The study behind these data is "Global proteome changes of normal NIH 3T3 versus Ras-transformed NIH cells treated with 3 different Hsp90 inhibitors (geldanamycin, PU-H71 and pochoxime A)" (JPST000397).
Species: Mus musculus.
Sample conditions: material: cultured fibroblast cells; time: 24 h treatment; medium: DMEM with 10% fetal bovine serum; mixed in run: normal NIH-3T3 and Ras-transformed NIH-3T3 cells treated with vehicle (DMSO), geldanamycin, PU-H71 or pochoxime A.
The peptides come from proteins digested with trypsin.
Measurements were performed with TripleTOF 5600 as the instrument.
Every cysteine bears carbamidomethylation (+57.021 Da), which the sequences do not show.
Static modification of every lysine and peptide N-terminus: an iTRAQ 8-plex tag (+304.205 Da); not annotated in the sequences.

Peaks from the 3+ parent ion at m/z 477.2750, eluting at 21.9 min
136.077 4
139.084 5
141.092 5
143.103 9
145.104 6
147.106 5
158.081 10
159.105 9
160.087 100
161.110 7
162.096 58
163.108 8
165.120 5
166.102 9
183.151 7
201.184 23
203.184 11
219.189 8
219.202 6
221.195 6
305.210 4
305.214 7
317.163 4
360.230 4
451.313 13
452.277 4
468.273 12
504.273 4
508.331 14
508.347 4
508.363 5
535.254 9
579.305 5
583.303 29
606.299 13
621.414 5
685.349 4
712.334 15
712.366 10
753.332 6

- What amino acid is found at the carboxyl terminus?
  Lysine (K)

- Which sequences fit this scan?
  #1 YDEPLGK	99%

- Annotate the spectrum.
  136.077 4 imm(Y)
139.084 5 unknown
141.092 5 unknown
143.103 9 unknown
145.104 6 unknown
147.106 5 unknown
158.081 10 unknown
159.105 9 unknown
160.087 100 unknown
161.110 7 unknown
162.096 58 unknown
163.108 8 unknown
165.120 5 unknown
166.102 9 unknown
183.151 7 unknown
201.184 23 unknown
203.184 11 unknown
219.189 8 unknown
219.202 6 unknown
221.195 6 unknown
305.210 4 cleaved tag
305.214 7 unknown
317.163 4 unknown
360.230 4 unknown
451.313 13 y1
452.277 4 unknown
468.273 12 b1
504.273 4 unknown
508.331 14 unknown
508.347 4 y2
508.363 5 unknown
535.254 9 unknown
579.305 5 unknown
583.303 29 b2
606.299 13 unknown
621.414 5 y3
685.349 4 unknown
712.334 15 b3
712.366 10 unknown
753.332 6 unknown

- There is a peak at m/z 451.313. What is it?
  m/z 451.313 is due to y1, that is, the last residue (K), charge 1+.

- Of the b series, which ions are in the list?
  b1, b2 and b3.

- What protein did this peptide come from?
  Tubulin-folding cofactor B (Tbcb, Q9D1E6), residues 197 to 203.

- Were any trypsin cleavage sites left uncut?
  There are none.